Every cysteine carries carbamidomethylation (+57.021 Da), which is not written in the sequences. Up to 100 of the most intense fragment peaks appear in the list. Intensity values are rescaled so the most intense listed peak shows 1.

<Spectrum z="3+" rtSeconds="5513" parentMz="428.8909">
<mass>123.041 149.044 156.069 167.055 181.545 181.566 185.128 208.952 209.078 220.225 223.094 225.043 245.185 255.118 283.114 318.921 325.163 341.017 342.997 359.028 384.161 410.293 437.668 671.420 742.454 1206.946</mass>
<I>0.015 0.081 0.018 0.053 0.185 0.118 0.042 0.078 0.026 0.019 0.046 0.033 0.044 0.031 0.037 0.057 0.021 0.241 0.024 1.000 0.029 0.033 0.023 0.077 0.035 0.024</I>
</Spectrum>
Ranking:
- ALLATQSDYFR | tentative, 60%
Observed mass: 1283.651 Da
Ion assignments: 185.128: b2

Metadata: The sample under study is from Mus musculus. Immortalized mouse bone-marrow-derived macrophages were stimulated with hexa-acylated Kdo2-lipid A or tetra-acylated lipid IVa extracellularly, by transfection, or by Pam3CSK4 priming followed by transfection (non-canonical inflammasome stimulation), and profiled by label-free proteomics. These runs are a pilot comparing acyloxyacyl hydrolase (AOAH) knockout and wild-type macrophages under double stimulation with Kdo2-lipid A. Protein cleavage by trypsin. Setup: LTQ Orbitrap Elite, HCD.